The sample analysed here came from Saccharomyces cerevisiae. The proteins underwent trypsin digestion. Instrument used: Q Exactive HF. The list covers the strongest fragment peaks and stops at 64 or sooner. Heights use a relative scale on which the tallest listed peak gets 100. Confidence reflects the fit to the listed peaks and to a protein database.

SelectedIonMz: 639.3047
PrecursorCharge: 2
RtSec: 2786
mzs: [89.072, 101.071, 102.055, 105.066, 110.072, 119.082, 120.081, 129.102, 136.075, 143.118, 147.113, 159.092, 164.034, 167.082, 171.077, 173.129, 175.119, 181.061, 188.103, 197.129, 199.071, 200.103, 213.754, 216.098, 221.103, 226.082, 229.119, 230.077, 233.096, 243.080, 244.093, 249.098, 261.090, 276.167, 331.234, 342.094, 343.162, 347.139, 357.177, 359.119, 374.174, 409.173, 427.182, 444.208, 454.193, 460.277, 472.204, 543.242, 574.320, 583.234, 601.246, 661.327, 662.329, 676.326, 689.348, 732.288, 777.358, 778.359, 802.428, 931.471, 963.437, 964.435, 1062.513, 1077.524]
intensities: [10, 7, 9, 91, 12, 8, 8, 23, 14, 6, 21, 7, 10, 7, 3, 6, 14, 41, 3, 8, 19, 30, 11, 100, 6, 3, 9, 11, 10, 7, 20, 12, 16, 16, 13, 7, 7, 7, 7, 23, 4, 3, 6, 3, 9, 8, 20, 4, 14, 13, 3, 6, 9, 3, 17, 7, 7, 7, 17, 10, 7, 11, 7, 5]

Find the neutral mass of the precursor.
1276.595 Da, the result of (m/z minus 1.00728) times 2.

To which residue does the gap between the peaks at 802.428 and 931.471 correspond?
The spacing of 129.043 matches glutamate (E), whose residue mass is 129.043.

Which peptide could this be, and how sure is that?
SQMELDNEIAK, near certain, 99%

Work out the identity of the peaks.
216.098 (b2) | 129.102 (y1-18) | 359.119 (internal DNE) | 147.113 (y1) | 472.204 (internal ELDN) | 199.071 (b2-17) | 689.348 (y6) | 802.428 (y7) | 574.320 (y5) | 331.234 (y3) | 931.471 (y8) | 102.055 (Imm-E) | 460.277 (y4) | 1062.513 (y9) | 101.071 (Imm-Q) | 343.162 (internal LDN) | 357.177 (internal NEI) | 347.139 (b3) | 374.174 (internal MEL) | 188.103 (a2)